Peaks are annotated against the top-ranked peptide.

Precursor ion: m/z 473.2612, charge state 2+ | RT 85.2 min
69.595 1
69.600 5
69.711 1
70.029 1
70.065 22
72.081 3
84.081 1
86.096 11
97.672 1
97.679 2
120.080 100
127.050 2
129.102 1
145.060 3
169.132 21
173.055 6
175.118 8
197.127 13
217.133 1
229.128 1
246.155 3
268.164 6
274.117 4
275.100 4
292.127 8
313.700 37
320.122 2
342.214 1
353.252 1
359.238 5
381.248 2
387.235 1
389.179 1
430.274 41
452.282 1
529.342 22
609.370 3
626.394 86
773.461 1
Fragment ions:
ion	m/z
immonium P	70.065
immonium V	72.081
immonium L/I	86.096
immonium F	120.080
a2	145.060
int(PV-CO)	169.132
b2	173.055
y1	175.118
int(PV)	197.127
y2-NH3	229.128
y2	246.155
int(PVA)	268.164
a3	292.127
y6++	313.700
b3	320.122
y3-NH3	342.214
y3	359.238
int(PVAL)	381.248
y7++	387.235
y4	430.274
int(PVALA)	452.282
y5	529.342
y6-NH3	609.370
y6	626.394
y7	773.461
ID: N[+0.9840]GFPVALAR 98%
Modified residues: deamidation on N1
Molecular formula: C43H68N12O12
Matched intensity: 94%
Cleavages seen: 7 of 8
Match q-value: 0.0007
Order not fixed by the main ion series: N1-G2

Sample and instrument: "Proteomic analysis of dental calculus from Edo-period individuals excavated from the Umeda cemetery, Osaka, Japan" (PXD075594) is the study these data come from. Sample species: Homo sapiens. The sample: material: dental calculus (archaeological). Proteins were subjected to digestion with trypsin. MS/MS on Q Exactive Plus, fragmentation by HCD.